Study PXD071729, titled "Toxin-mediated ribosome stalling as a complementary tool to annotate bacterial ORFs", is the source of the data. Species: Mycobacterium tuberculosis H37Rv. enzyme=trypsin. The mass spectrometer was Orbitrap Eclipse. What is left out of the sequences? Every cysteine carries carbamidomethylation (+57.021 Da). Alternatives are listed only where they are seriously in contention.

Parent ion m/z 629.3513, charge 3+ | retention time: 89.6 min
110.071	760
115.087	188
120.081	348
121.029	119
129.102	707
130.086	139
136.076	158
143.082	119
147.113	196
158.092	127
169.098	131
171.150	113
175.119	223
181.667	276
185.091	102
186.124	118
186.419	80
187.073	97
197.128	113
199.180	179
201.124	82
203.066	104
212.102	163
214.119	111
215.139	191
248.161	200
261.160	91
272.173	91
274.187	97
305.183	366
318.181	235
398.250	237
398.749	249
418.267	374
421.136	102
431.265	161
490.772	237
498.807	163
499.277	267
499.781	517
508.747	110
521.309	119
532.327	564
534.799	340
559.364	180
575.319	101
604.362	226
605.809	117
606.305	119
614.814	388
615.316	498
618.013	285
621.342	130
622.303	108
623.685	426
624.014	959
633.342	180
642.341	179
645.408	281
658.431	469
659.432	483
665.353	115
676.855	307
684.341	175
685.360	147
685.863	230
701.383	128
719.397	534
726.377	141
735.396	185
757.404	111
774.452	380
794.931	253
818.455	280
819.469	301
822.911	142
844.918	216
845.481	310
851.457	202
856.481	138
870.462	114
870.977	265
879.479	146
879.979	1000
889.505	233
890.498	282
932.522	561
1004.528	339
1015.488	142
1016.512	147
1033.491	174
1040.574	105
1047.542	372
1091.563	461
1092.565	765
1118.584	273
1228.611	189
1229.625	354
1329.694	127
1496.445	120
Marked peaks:
- imm H, 110.071
- y1-H2O, 129.102
- y7, 719.397
- y12^2+ isotope, 615.316
- b6, 658.431
- y11, 1091.563
- prec-NH3^3+, 623.685
- y12^2+, 614.814
- y4, 418.267
- y3, 305.183
- imm F, 120.081
- b10^2+, 534.799
- y10, 1004.528
- b13-NH3^2+, 676.855
- y8, 818.455
- b9^2+, 499.277
- b9-NH3^2+, 490.772
- b7^2+, 398.250
- int. GLF, 318.181
- y9, 889.505
- b13^2+ isotope, 685.863
- y6, 604.362
- y2, 248.161
- y1, 147.113
- y12, 1228.611
- b5, 559.364
- int. GLFL, 431.265
- b13^2+, 685.360
- y17^2+, 879.479
- b14-NH3^2+, 726.377
- y1-NH3, 130.086
- b2-NH3, 169.098
- y7-H2O, 701.383
- y12-NH3^2+, 606.305
- b2, 186.124
- y12-H2O^2+, 605.809
- b17^2+, 870.462
- b11-H2O^2+, 575.319
- y4-NH3^2+, 201.124
Likeliest peptide: KGLFLVHSDAVDSVLGTK
Probability: 0.99
Mods: none
Chemical formula: C85H140N22O26
Calculated monoisotopic mass: 1885.0309 Da
Precursor mass error: +0.6 ppm
Intensity explained: 43%
From protein: DNA polymerase III subunit alpha (dnaE1, P9WNT7)
Residues the ladder does not order: L3-L5